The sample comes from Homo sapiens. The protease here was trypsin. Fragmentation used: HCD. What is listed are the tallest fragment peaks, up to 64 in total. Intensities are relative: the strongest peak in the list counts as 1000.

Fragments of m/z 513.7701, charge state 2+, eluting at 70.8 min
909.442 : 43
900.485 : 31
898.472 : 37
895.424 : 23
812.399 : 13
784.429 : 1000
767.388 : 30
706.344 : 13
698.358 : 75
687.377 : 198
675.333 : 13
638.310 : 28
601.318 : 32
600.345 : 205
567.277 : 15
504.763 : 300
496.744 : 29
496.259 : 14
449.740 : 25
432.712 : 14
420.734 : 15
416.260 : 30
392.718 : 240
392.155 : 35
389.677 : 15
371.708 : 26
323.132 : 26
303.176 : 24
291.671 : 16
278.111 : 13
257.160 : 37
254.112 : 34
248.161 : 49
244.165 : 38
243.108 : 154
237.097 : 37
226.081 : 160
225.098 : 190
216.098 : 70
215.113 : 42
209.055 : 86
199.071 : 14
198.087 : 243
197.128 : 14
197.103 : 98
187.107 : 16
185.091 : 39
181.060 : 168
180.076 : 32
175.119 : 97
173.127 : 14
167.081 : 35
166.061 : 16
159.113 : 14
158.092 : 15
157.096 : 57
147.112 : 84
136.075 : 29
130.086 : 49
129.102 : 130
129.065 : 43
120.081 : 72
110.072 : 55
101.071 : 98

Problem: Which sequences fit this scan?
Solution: QNPSSPLQR
Estimated probability: 0.99

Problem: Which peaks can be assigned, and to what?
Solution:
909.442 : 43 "?"
900.485 : 31 "?"
898.472 : 37 "y8"
895.424 : 23 "?"
812.399 : 13 "?"
784.429 : 1000 "y7"
767.388 : 30 "?"
706.344 : 13 "b7-18"
698.358 : 75 "?"
687.377 : 198 "y6"
675.333 : 13 "?"
638.310 : 28 "?"
601.318 : 32 "?"
600.345 : 205 "y5"
567.277 : 15 "?"
504.763 : 300 "p-18^2"
496.744 : 29 "?"
496.259 : 14 "?"
449.740 : 25 "y8^2"
432.712 : 14 "?"
420.734 : 15 "?"
416.260 : 30 "y3"
392.718 : 240 "y7^2"
392.155 : 35 "?"
389.677 : 15 "?"
371.708 : 26 "?"
323.132 : 26 "b3-17"
303.176 : 24 "y2"
291.671 : 16 "y5-18^2"
278.111 : 13 "?"
257.160 : 37 "y4^2"
254.112 : 34 "?"
248.161 : 49 "?"
244.165 : 38 "?"
243.108 : 154 "b2"
237.097 : 37 "?"
226.081 : 160 "b2-17"
225.098 : 190 "b2-18"
216.098 : 70 "?"
215.113 : 42 "a2"
209.055 : 86 "?"
199.071 : 14 "?"
198.087 : 243 "?"
197.128 : 14 "?"
197.103 : 98 "?"
187.107 : 16 "?"
185.091 : 39 "internal PS"
181.060 : 168 "?"
180.076 : 32 "?"
175.119 : 97 "y1"
173.127 : 14 "?"
167.081 : 35 "internal PS-18"
166.061 : 16 "?"
159.113 : 14 "?"
158.092 : 15 "y1-17"
157.096 : 57 "internal PS-28"
147.112 : 84 "?"
136.075 : 29 "?"
130.086 : 49 "?"
129.102 : 130 "?"
129.065 : 43 "?"
120.081 : 72 "?"
110.072 : 55 "?"
101.071 : 98 "a1"

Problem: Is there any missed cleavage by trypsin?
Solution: Missed sites: 0.

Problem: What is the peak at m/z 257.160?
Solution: The ion observed at m/z 257.160 is y4^2. It represents the last 4 residues (PLQR), charge 2+.